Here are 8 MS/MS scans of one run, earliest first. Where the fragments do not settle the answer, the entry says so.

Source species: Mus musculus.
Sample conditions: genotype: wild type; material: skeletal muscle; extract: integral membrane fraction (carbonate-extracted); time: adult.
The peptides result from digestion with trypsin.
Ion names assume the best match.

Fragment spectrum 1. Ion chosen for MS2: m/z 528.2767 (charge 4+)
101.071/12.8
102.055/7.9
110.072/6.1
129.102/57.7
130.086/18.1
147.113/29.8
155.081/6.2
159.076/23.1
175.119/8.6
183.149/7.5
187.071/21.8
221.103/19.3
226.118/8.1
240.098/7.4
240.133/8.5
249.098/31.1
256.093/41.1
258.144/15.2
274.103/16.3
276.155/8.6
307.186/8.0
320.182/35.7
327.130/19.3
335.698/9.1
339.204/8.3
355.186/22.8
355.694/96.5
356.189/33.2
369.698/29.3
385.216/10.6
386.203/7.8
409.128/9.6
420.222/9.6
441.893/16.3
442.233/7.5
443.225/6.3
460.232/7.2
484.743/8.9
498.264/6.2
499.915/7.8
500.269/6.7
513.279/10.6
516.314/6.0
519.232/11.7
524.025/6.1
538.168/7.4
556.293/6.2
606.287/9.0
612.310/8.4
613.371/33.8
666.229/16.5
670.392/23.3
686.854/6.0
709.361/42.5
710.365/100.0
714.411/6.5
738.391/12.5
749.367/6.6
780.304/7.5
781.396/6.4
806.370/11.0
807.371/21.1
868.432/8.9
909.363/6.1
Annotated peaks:
y1 147.11
y2 276.16
y6 714.41
b3 226.12
b7^2 356.19
b9^2 484.74
b16^2 868.43
y1-18 129.10
y1-17 130.09
y2-18 258.14
a2 101.07
prec-17^4 524.03
imm(E) 102.06
Sequence: GAPATQK(+57.02)C(+57.02)PLLDSPLEVEK
Assignment confidence: very low, 25%
Alternative assignments: (+57.02)-GAPATQKC(+57.02)PLLDSPLEVEK [very low, 5%]
Measured neutral mass: 2109.078 Da

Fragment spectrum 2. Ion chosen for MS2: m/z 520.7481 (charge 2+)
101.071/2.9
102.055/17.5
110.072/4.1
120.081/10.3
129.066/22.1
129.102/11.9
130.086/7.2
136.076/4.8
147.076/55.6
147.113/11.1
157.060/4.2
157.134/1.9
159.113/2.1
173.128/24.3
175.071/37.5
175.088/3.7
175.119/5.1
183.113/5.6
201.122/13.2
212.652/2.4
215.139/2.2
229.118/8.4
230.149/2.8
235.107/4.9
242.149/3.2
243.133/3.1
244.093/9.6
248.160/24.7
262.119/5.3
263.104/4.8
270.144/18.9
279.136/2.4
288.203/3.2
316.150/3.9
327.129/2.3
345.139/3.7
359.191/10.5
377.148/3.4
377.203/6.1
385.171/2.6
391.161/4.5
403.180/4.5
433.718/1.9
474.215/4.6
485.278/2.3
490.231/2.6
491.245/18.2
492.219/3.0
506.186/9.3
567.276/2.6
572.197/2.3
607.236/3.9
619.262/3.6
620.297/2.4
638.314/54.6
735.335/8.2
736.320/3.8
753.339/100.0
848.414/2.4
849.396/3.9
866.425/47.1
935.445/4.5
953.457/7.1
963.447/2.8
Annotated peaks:
y1 147.11
y2 248.16
y3 377.20
y4 491.25
y5 638.31
y6 753.34
y7 866.43
y7^2 433.72
y8 953.46
b2 175.07
b4 403.18
y1-18 129.10
y1-17 130.09
y2-18 230.15
y3-18 359.19
y4-17 474.22
y5-18 620.30
y6-18 735.34
y6-17 736.32
y7-18 848.41
y7-17 849.40
y8-18 935.45
b2-18 157.06
b3-18 270.14
b4-18 385.17
a2 147.08
internal SL-28 173.13
internal SL-18 183.11
internal SL 201.12
internal LD 229.12
internal DF-28 235.11
internal NE 244.09
internal FN 262.12
internal DF 263.10
internal SLD 316.15
internal NET-18 327.13
internal NET 345.14
internal DFN 377.15
internal FNE 391.16
internal LDFN 490.23
internal DFNE 506.19
imm(E) 102.06
imm(F) 120.08
Sequence: SSLDFNETK
Assignment confidence: high, 99%
Chemical formula: C44H69N11O18
Calculated monoisotopic mass: 1039.4822 Da
Measured neutral mass: 1039.482 Da

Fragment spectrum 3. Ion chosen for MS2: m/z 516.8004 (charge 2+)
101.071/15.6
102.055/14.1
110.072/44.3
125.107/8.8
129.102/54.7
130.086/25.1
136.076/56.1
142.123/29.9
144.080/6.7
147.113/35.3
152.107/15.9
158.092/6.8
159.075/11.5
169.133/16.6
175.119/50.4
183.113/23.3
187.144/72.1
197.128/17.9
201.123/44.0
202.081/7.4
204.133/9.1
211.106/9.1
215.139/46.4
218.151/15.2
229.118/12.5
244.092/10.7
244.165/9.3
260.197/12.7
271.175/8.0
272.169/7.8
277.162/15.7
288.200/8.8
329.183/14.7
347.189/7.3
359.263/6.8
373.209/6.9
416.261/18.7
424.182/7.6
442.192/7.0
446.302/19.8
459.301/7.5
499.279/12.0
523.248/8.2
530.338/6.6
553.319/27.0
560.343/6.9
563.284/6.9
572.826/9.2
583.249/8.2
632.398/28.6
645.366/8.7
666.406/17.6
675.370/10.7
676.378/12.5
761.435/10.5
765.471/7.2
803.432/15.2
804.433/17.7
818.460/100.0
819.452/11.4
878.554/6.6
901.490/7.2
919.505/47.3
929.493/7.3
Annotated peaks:
y1 147.11
y2 260.20
y3 359.26
y4 446.30
y6 632.40
y7 761.44
y8 818.46
y9 919.51
b2 215.14
y1-18 129.10
y1-17 130.09
y9-18 901.49
b2-18 197.13
a2 187.14
a3 244.17
internal SVSV 373.21
imm(E) 102.06
Sequence: LTGESVSVIK
Assignment confidence: high, 99%
Chemical formula: C45H81N11O16
Calculated monoisotopic mass: 1031.5863 Da
Measured neutral mass: 1031.586 Da

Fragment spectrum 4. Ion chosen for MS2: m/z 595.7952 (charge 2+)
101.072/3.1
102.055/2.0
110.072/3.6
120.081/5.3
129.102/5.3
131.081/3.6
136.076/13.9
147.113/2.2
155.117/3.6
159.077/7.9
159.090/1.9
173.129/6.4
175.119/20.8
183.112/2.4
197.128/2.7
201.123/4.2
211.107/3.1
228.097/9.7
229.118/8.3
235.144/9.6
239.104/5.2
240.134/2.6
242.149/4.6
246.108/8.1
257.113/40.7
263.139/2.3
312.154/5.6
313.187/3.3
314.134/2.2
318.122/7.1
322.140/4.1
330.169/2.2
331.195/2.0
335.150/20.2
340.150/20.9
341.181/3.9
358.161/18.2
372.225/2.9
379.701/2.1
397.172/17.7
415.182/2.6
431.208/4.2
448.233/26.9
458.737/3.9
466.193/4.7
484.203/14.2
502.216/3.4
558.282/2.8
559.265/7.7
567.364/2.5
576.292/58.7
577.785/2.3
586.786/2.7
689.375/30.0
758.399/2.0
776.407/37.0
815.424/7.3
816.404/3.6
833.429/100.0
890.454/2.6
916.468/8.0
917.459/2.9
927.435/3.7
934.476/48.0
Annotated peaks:
y1 175.12
y2 335.15
y3 448.23
y4 576.29
y5 689.38
y6 776.41
y7 833.43
y8 934.48
b2 257.11
b3 358.16
b4 415.18
b5 502.22
y2-17 318.12
y3-17 431.21
y4-18 558.28
y4-17 559.27
y6-18 758.40
y6-18^2 379.70
y7-18 815.42
y7-17 816.40
y8-18 916.47
y8-18^2 458.74
b2-18 239.10
b3-18 340.15
b4-18 397.17
b5-18 484.20
a2 229.12
a3 330.17
prec-18^2 586.79
internal TG-28 131.08
internal TG 159.08
internal VT-28 173.13
internal VT-18 183.11
internal VT 201.12
internal TGS-18 228.10
internal IQ 242.15
internal TGS 246.11
imm(Q) 101.07
imm(E) 102.06
Sequence: (+27.99)-EVTGSIQLC(+57.02)R
Assignment confidence: fairly high, 85%
Chemical formula: C48H83N15O18S
Calculated monoisotopic mass: 1189.5761 Da
Measured neutral mass: 1189.576 Da

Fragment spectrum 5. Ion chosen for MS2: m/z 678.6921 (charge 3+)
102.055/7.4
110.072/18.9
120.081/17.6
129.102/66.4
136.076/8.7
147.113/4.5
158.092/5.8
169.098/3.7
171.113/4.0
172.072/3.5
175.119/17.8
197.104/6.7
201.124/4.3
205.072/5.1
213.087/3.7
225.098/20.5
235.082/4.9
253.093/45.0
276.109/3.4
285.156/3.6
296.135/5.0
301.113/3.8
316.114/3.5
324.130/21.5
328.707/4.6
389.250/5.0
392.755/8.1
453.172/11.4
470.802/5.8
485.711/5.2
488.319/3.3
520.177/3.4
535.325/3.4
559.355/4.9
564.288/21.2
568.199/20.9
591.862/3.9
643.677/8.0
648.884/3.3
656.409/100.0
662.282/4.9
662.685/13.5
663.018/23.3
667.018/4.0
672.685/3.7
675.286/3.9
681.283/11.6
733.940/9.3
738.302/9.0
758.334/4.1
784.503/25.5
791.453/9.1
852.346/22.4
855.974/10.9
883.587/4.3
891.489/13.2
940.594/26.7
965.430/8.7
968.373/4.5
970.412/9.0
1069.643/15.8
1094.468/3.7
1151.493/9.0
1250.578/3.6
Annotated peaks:
y1 175.12
y3 389.25
y4 488.32
y5 559.36
y6 656.41
y6^2 328.71
y7 784.50
y7^2 392.76
y9 940.59
y9^2 470.80
y10 1069.64
y10^2 535.33
y11^2 591.86
y12^2 648.88
y14^2 733.94
y15^2 791.45
y16^2 855.97
y17^2 891.49
b2 253.09
b3 324.13
b4 453.17
b5 568.20
b6 681.28
b7 738.30
b8 852.35
b9 965.43
b10 1094.47
b11 1151.49
y1-17 158.09
b2-18 235.08
a2 225.10
a3 296.14
prec-18^3 672.69
internal PA 169.10
internal LG 171.11
internal GN 172.07
internal LGN 285.16
internal AED 316.11
imm(E) 102.06
imm(H) 110.07
Sequence: (+27.99)-SHAEDLGNLEGVKPAVLTR
Assignment confidence: medium, 70%
Alternative assignments: S(+27.99)HAEDLGNLEGVKPAVLTR [very low, 15%]
Measured neutral mass: 2033.054 Da

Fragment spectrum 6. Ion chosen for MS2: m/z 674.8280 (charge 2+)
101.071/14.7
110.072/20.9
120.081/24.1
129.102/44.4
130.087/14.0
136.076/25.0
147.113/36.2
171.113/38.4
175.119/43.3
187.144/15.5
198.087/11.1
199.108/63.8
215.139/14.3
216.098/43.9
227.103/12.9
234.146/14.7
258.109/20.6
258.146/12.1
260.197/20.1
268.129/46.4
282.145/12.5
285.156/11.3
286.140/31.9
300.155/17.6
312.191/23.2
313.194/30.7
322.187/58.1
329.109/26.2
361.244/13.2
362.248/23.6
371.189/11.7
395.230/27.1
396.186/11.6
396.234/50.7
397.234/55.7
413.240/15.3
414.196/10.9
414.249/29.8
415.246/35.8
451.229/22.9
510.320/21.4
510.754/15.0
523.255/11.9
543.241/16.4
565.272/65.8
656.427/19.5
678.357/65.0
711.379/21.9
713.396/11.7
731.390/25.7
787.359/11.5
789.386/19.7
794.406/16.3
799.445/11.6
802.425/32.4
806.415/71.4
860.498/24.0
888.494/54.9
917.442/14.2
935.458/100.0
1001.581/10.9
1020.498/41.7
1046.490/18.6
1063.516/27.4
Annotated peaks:
y1 175.12
y2 322.19
y3 451.23
y4 565.27
y5 678.36
y6 806.42
y7 935.46
y8 1063.52
b2 199.11
b3 286.14
b4 414.20
b5 543.24
y6-17 789.39
y7-18 917.44
y8-17 1046.49
y8-18^2 523.26
b3-18 268.13
b4-18 396.19
a2 171.11
a3 258.15
internal SQ-18 198.09
internal SQ 216.10
internal QE 258.11
imm(Q) 101.07
imm(F) 120.08
Sequence: (+27.99)-GLSQEQLNEFR
Assignment confidence: fairly high, 85%
Chemical formula: C57H89N17O21
Calculated monoisotopic mass: 1347.6419 Da
Measured neutral mass: 1347.641 Da

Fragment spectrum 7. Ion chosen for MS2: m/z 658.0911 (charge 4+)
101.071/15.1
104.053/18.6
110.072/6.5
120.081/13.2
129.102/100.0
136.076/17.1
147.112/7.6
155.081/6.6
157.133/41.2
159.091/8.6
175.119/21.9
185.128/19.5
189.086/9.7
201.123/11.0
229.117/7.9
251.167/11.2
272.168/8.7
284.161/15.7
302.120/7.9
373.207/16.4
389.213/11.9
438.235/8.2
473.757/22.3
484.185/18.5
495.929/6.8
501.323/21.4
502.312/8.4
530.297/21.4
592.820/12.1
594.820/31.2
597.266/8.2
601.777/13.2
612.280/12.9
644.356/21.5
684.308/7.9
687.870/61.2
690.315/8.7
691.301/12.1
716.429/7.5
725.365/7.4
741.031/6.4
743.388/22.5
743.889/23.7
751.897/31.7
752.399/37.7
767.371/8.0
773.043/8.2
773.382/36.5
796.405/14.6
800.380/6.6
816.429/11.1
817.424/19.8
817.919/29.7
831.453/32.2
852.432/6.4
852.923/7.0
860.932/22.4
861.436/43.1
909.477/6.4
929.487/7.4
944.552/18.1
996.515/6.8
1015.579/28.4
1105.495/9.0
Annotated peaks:
y1 175.12
y4 501.32
y4^2 251.17
y8^2 438.24
y9^2 473.76
y10^2 530.30
y11^2 594.82
y12^2 644.36
y13^2 687.87
y14^2 751.90
y15^2 817.42
y16^2 860.93
b2 185.13
b7 796.41
b8 909.48
b9 996.52
y9-17 929.49
y14-17^2 743.39
y16-17^2 852.43
a2 157.13
imm(Q) 101.07
imm(M) 104.05
y14-17^2 iso1 743.89
y14^2 iso1 752.40
y15^2 iso1 817.92
y16^2 iso1 861.44
Sequence: ALK(+14.02)PPC(+57.02)DLSMQSVEIAGTTDGIRR
Assignment confidence: low, 45%
Alternative assignments: ALKPPC(+57.02)D(+14.02)LSMQSVEIAGTTDGIRR [low, 40%]
Measured neutral mass: 2628.335 Da

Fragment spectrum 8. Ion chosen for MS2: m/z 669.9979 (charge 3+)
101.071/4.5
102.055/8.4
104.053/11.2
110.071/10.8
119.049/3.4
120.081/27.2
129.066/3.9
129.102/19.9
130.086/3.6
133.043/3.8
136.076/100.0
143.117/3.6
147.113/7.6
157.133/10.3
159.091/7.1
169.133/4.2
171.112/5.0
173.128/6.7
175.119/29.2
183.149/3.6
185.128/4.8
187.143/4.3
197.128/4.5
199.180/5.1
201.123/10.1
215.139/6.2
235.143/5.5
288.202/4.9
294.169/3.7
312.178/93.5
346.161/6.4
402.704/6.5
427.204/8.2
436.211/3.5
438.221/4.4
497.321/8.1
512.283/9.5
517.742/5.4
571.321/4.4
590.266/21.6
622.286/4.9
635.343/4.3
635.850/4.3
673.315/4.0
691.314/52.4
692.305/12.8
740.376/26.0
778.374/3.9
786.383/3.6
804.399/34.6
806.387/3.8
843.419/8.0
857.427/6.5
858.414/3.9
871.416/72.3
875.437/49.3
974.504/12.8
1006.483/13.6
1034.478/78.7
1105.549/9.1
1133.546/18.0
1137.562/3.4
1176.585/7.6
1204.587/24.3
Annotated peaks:
y1 175.12
y2 312.18
y3 427.20
y4 590.27
y5 691.31
y5^2 346.16
y6 804.40
y6^2 402.70
y7 875.44
y7^2 438.22
y8 974.50
y9 1137.56
b4 512.28
b6 740.38
b7 871.42
b7^2 436.21
b8 1034.48
b8^2 517.74
b9 1133.55
b10 1204.59
y2-18 294.17
y6-18 786.38
y7-18 857.43
y7-17 858.41
a7 843.42
a8 1006.48
a9 1105.55
a10 1176.59
internal VA-28 143.12
internal AL-28 157.13
internal VA 171.11
internal AL 185.13
internal LT-28 187.14
internal LT-18 197.13
internal LT 215.14
imm(E) 102.06
imm(M) 104.05
imm(H) 110.07
imm(Y) 136.08
Sequence: (+27.99)-VEVRPMMYVALTYDHR
Assignment confidence: medium, 80%
Measured neutral mass: 2006.972 Da